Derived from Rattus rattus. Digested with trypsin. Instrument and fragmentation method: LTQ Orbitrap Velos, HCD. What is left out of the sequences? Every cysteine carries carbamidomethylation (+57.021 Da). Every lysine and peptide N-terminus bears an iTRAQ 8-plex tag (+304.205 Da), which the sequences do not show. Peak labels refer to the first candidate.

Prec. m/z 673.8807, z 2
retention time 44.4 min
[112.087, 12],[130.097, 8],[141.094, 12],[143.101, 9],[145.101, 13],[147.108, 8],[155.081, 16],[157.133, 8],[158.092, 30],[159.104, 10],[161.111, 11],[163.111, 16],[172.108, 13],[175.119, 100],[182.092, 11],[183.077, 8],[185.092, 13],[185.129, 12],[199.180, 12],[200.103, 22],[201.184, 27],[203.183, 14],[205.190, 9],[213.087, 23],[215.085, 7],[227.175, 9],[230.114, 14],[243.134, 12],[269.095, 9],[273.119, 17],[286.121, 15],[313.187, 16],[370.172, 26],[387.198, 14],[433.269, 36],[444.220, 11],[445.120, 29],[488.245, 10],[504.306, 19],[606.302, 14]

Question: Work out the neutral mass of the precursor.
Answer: 1345.747 Da. Working: subtract the proton mass 1.00728 from the m/z, then multiply by 2.

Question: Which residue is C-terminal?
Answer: Arginine (R)

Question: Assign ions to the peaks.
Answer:
175.119,y1+
433.269,b1+
158.092,y1-NH3+
370.172,y3-NH3+
504.306,b2+
273.119,y2-NH3+
387.198,y3+
112.087,imm R-NH3
488.245,y4+

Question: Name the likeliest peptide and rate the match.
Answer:
1. QAILETPDR, probability 99%

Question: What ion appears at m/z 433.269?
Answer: At m/z 433.269: b1+, corresponding to the first residue (Q), charge 1+.

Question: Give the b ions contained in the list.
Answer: b1 and b2.